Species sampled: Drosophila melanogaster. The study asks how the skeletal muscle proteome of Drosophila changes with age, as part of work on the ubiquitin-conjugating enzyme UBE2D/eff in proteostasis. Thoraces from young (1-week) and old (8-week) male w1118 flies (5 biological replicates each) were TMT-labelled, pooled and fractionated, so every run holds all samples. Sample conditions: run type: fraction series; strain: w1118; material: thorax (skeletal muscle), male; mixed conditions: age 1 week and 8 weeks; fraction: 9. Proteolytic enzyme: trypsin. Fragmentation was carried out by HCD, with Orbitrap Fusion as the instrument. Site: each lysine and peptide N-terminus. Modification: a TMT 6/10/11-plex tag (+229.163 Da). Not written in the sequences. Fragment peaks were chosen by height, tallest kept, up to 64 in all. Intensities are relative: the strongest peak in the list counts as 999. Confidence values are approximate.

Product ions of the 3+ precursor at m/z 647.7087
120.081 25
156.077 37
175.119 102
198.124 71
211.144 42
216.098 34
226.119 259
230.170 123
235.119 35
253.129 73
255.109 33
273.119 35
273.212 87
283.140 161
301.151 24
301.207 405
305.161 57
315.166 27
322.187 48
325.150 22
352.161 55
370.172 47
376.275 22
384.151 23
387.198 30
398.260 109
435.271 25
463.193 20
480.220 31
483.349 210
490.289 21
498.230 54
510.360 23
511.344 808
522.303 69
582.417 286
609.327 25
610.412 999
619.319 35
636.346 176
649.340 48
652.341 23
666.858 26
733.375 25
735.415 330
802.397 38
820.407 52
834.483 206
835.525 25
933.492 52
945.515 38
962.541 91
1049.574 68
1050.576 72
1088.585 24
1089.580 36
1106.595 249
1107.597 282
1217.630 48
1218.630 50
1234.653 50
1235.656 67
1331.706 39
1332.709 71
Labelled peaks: 175.12 (y1), 322.19 (y2), 435.27 (y3), 522.30 (y4), 636.35 (y5), 735.42 (y6), 834.48 (y7), 962.54 (y8), 1049.57 (y9), 1106.60 (y10), 1234.65 (y11), 1331.71 (y12), 301.21 (b1), 398.26 (b2), 511.34 (b3), 610.41 (b4), 835.53 (b6), 305.16 (y2-NH3), 619.32 (y5-NH3), 945.52 (y8-NH3), 1088.59 (y10-H2O), 1217.63 (y11-NH3), 273.21 (a1), 483.35 (a3), 582.42 (a4), 198.12 (int PQ-CO), 211.14 (int PL), 216.10 (int SQ), 226.12 (int PQ), 255.11 (int QGS-H2O), 273.12 (int QGS), 283.14 (int PQG), 301.15 (int VNS), 315.17 (int SQV), 370.17 (int PQGS), 498.23 (int PQGSQ), 120.08 (imm(F)), 230.17 (tag ion), 1050.58 (y9 13C), 1107.60 (y10 13C), 1218.63 (y11-NH3 13C), 1235.66 (y11 13C)
Interpretation: APLVPQGSQVVNSLFR
Certainty: confident
Modified residues: only the fixed ones | Elemental formula: C85[13C]4H146N23[15N]O24 | Theoretical neutral mass: 1940.1046 Da | Error: -0.2 ppm | Share of listed intensity explained: 88% | Protein match: Inositol-3-phosphate synthase (Inos, O97477) | Location: 472-487